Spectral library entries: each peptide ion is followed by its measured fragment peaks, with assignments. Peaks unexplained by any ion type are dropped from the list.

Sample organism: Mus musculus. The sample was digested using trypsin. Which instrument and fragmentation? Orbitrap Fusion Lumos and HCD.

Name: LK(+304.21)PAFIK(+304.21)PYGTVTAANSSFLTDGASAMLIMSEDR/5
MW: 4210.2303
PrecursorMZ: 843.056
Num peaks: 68
104.053 4 imm. M
120.081 32 imm. F
141.102 12 PA-CO internal
158.092 4 y1-NH3
169.097 23 PA internal
173.092 3 TA internal
175.119 36 y1
202.083 4 NS internal
217.082 7 TD internal
217.137 7 ML-CO internal
233.129 10 PY-CO internal
233.165 7 FI-CO internal
245.132 6 ML internal
261.124 5 PY internal
261.160 3 FI internal
273.120 7 y2-NH3
274.104 5 TDG internal
290.119 4 SAM internal
290.146 20 y2
305.215 40 cleaved tag
316.166 27 PAF internal
318.145 8 PYG internal
358.216 3 MLI internal
401.182 13 y3-H2O
403.201 4 SAML internal
419.191 16 y3
429.250 7 PAFI internal
431.280 30 b5++
487.821 5 b6++
489.193 5 y4-NH3
506.221 34 y4
518.263 6 PYGTV internal
518.398 4 a2
529.367 11 b2-NH3
546.394 100 b2
601.401 5 K(+304.21)PA internal
619.306 5 PYGTVT internal
620.237 4 y5-NH3
637.262 45 y5
693.468 16 FIK(+304.21) internal
699.430 5 b14+++
703.974 87 b7++
714.485 5 b4
748.470 5 K(+304.21)PAF internal
750.346 49 y6
764.499 6 AFIK(+304.21) internal
833.561 6 a5
834.036 3 b9++
861.553 44 b5
863.430 31 y7
913.070 5 b11++
953.589 3 b12-H2O++
962.601 5 b12++
963.103 8 b12++ iso1
974.638 5 b6
994.472 36 y8
1013.126 5 b13++
1039.638 4 b14-H2O++
1048.643 4 b14++
1049.141 6 b14++ iso1
1065.507 22 y9
1084.158 5 b15++
1152.540 32 y10
1223.574 6 y11
1280.599 18 y12
1395.626 11 y13
1496.679 9 y14
1497.678 9 y14 iso1
Assignment confidence: 99%

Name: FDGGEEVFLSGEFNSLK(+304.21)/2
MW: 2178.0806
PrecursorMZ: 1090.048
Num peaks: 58
102.055 7 imm. E
115.050 5 GG internal
120.081 45 imm. F
183.113 3 LS-H2O internal
187.071 20 GE internal
201.124 8 LS internal
219.149 5 VF-CO internal
229.119 10 EV internal
230.077 13 DGG internal
233.165 6 FL-CO internal
235.108 5 a2
241.082 12 EE-H2O internal
244.093 24 GGE internal
247.144 8 VF internal
259.093 21 EE internal
259.108 4 EF-H2O internal
261.160 5 FL internal
262.119 3 FN internal
263.104 10 b2
274.103 7 SGE internal
277.119 3 EF internal
298.104 5 GEE-H2O internal
305.215 15 cleaved tag
315.166 3 NSL internal
316.114 14 GEE internal
320.125 10 b3
340.150 6 EEV-H2O internal
349.150 4 a4
358.161 7 EEV internal
359.119 23 DGGE internal
373.135 25 GGEE internal
376.187 6 EVF internal
377.146 8 b4
391.162 4 EFN internal
421.172 5 SGEF internal
451.320 100 y1
478.194 6 a5
506.188 12 b5
564.404 35 y2
607.239 5 a6
617.219 12 b6-H2O
635.232 13 b6
651.437 35 y3
706.306 7 a7
716.290 6 b7-H2O
734.300 10 b7
748.453 4 y4-NH3
765.480 32 y4
895.525 5 y5-NH3
912.548 28 y5
1041.593 6 y6
1098.612 20 y7
1167.632 5 y8-H2O
1168.623 6 y8-NH3
1185.645 38 y8
1298.729 15 y9
1428.772 3 y10-NH3
1445.790 5 y10
Assignment confidence: 99%

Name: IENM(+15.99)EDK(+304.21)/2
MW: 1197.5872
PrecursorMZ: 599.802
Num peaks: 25
102.055 5 imm. E
215.139 31 a2
226.082 4 EN-H2O internal
243.134 30 b2
244.094 7 EN internal
262.086 25 NM(+15.99) internal
277.086 6 M(+15.99)E internal
305.215 18 cleaved tag
357.177 26 b3
373.118 9 ENM(+15.99)-H2O internal
374.102 7 M(+15.99)ED-H2O internal
389.717 12 y4-CH4SO++
391.129 6 ENM(+15.99) internal
392.113 4 M(+15.99)ED internal
421.716 11 y4++
451.320 90 y1
504.213 4 b4
548.339 6 y2-H2O
566.348 100 y2
677.380 26 y3-H2O
695.391 90 y3
778.426 14 y4-CH4SO
842.427 11 y4
892.470 12 y5-CH4SO
956.471 6 y5
Assignment confidence: 98%